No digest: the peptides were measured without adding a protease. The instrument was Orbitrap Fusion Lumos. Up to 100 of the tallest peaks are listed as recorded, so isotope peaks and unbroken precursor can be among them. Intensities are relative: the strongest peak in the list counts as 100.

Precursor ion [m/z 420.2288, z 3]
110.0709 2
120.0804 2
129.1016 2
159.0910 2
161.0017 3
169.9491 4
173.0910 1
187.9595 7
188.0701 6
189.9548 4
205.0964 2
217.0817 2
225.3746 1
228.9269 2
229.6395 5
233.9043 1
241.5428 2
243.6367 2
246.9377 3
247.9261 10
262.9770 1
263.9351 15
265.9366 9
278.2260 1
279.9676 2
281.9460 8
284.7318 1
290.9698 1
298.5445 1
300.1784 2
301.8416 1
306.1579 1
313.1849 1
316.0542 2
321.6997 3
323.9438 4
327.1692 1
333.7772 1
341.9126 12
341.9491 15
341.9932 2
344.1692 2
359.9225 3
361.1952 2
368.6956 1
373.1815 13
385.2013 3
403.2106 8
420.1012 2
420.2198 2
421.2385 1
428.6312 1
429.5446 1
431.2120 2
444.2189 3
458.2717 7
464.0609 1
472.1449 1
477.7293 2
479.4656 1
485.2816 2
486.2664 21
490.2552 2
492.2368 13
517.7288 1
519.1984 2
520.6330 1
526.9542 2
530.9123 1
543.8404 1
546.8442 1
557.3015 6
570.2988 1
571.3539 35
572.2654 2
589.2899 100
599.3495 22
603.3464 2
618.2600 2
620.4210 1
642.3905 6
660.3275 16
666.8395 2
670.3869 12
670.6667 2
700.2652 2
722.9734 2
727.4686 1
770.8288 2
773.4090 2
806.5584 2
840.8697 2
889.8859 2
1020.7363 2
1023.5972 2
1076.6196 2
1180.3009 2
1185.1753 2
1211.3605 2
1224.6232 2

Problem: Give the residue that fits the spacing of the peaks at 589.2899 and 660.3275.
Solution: The peaks are 71.0376 apart, matching alanine (A) with residue mass 71.0371.

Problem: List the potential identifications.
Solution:
* SERIIAPMRW (confidence 99%)

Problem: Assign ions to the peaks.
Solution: 159.0910 immonium W, 205.0964 y1, 217.0817 b2, 243.6367 b4²⁺, 300.1784 b5²⁺, 344.1692 y2-NH3, 361.1952 y2, 373.1815 b3, 385.2013 int PMR, 458.2717 a4, 486.2664 b4, 492.2368 y3, 571.3539 a5, 572.2654 y4-NH3, 589.2899 y4, 599.3495 b5, 642.3905 a6, 660.3275 y5, 670.3869 b6, 773.4090 y6